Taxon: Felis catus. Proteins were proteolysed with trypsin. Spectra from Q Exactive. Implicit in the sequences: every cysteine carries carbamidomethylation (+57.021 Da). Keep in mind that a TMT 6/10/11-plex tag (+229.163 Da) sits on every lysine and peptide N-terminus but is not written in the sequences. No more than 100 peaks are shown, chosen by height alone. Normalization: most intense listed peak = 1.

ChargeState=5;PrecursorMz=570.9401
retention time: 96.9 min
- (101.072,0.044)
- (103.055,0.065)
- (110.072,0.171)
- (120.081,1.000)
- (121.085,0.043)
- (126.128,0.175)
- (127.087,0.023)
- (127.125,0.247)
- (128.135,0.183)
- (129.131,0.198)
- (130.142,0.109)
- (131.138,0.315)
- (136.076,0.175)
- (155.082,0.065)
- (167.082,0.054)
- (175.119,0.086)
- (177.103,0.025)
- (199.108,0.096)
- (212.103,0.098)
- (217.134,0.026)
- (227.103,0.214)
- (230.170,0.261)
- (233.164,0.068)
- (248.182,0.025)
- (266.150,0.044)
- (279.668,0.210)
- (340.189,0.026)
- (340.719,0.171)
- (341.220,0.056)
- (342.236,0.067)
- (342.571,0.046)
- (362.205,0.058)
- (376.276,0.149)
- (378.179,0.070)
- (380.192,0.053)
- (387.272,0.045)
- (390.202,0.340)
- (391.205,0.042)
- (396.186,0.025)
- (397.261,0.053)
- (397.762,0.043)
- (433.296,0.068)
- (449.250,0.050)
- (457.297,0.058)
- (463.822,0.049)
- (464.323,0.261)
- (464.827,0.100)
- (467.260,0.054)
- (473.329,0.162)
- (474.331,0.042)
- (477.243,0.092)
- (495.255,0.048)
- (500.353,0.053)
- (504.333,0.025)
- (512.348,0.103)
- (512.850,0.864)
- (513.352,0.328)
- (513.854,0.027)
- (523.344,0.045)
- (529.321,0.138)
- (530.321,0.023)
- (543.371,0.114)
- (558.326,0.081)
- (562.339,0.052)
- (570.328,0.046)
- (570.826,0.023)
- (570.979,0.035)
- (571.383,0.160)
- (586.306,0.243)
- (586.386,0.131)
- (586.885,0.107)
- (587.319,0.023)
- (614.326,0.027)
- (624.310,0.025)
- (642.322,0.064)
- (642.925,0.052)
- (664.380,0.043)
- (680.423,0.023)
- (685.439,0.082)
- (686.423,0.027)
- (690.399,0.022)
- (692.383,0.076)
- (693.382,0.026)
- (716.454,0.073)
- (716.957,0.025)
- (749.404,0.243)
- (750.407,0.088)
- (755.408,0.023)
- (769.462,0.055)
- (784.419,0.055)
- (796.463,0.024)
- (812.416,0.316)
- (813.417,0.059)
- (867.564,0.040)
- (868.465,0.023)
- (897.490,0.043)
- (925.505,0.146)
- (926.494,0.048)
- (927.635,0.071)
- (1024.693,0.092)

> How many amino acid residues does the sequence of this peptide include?
20 residues in total.

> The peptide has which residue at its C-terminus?
Lysine [K].

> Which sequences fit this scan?
#1 CPVPEIPGGPSVFIFPPKPK, 0.99

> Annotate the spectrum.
[(120.081, "immonium F"), (121.085, "immonium F isotope"), (126.128, "tag reporter"), (127.087, "internal-PG-CO"), (127.125, "tag reporter"), (128.135, "tag reporter"), (129.131, "tag reporter"), (130.142, "tag reporter"), (131.138, "tag reporter"), (155.082, "internal-PG"), (199.108, "internal-PE-CO"), (212.103, "internal-PGG"), (227.103, "internal-PE"), (230.170, "cleaved tag"), (340.189, "internal-PEI"), (342.236, "y_5 3+"), (342.571, "y_5 3+ isotope"), (362.205, "a_1"), (376.276, "y_1"), (390.202, "b_1"), (391.205, "b_1 isotope"), (396.186, "internal-PGGPS"), (464.323, "y_4 2+"), (464.827, "y_4 2+ isotope"), (473.329, "y_2"), (474.331, "y_2 isotope"), (495.255, "internal-PGGPSV"), (504.333, "y_5-NH3 2+"), (512.850, "y_5 2+"), (513.352, "y_5 2+ isotope"), (513.854, "y_5 2+ 2nd isotope"), (558.326, "a_3"), (586.386, "y_6 2+"), (586.885, "y_6 2+ isotope"), (642.925, "y_7 2+"), (680.423, "y_15 3+"), (716.454, "y_8 2+"), (716.957, "y_8 2+ isotope"), (784.419, "a_5"), (812.416, "b_5"), (813.417, "b_5 isotope"), (925.505, "b_6"), (927.635, "y_4"), (1024.693, "y_5")]

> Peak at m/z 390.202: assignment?
The signal at m/z 390.202 is annotated b_1: the first residue (C), charge 1+.

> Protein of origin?
Ig-like domain-containing protein (A0ABI7Y1N6), residues 165 to 184 (shared; other genes: 1).